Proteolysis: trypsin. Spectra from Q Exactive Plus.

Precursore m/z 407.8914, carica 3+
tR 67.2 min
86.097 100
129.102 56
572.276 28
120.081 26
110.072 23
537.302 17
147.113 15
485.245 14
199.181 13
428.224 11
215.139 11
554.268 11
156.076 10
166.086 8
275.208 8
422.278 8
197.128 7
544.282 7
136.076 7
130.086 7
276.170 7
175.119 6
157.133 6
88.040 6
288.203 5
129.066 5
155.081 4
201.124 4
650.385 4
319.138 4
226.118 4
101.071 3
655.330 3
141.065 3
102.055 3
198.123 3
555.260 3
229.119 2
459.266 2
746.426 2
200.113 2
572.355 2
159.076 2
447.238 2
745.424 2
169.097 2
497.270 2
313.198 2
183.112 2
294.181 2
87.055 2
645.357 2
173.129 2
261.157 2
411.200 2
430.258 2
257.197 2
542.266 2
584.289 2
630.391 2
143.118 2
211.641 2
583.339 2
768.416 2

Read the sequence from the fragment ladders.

The 3+ precursor at m/z 407.8914 corresponds to a neutral mass of 1220.652 Da.

y series, read from the C-terminus, beginning at water plus a proton (19.018):
y1 147.113: +128.095 = K
y2 275.208: +128.095 = K
y3 422.278: +147.070 = F
y4 537.302: +115.024 = D
y5 650.385: +113.083 = L/I
How far from the last y ion to MH+? 571.27 = a gap, not read here

b ladder as read from the N-terminus, with a proton (1.007) as the base:
b? 200.113: +199.106 = a gap that could be A + Q
b? 313.198: +113.085 = L/I
b? 428.224: +115.026 = D
b? 485.245: +57.021 = G
b? 572.276: +87.031 = S

That gives {199.106}LDGSLDFKK; these steps do not settle the rest. Read L as L or I.

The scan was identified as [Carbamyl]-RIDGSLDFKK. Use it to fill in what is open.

Gap 199.106 -> [Carbamyl]-R (199.107)
The whole peptide comes to 1220.651 Da, against 1220.652 measured.

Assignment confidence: 0.90
Fragment matches:
mz,ion
86.097,L/I immonium
88.040,D immonium
120.081,F immonium
129.102,y1-H2O
130.086,y1-NH3
147.113,y1
173.129,internal SL-CO
183.112,internal SL-H2O
200.113,b1
201.124,internal SL
211.641,y3²⁺
229.119,internal ID
257.197,y2-H2O
275.208,y2
276.170,internal FK
313.198,b2
411.200,b3-NH3
422.278,y3
428.224,b3
485.245,b4
537.302,y4
544.282,a5
554.268,b5-H2O
572.276,b5
650.385,y5